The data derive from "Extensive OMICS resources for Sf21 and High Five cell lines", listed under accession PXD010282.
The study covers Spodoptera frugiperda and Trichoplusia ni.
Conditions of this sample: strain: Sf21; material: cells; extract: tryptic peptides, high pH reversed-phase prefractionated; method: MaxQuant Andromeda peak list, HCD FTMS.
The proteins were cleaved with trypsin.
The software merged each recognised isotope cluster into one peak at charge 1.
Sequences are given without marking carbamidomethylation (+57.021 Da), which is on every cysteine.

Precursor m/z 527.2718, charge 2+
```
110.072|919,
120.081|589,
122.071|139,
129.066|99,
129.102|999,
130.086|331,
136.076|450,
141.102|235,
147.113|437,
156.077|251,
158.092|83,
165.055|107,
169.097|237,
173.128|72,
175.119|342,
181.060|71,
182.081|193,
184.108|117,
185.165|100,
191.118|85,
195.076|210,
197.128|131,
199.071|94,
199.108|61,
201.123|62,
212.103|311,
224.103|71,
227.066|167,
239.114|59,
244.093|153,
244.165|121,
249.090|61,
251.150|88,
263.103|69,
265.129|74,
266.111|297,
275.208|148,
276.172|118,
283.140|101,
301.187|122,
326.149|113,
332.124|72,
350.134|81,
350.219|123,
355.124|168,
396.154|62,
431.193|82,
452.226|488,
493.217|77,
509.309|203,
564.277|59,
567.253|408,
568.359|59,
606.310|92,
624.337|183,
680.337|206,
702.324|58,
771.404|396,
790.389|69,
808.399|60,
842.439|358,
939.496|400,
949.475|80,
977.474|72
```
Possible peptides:
* NPAFDSFKK [0.99]
Modified residues: none | Formula: C49H72N12O14 | Calculated monoisotopic mass: 1052.5291 Da | Bond coverage: 7 of 8 | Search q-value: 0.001
Fragment matches: 147.113 y(1), 275.208 y(2), 509.309 y(4), 624.337 y(5), 771.404 y(6), 842.439 y(7), 939.496 y(8), 212.103 b(2), 283.140 b(3), 129.102 y(1)-H2O, 130.086 y(1)-NH3, 195.076 b(2)-NH3, 265.129 b(3)-H2O, 266.111 b(3)-NH3, 184.108 a(2), 332.124 internal-FDS-H2O, 350.134 internal-FDS, 431.193 internal-PAFD, 120.081 immonium F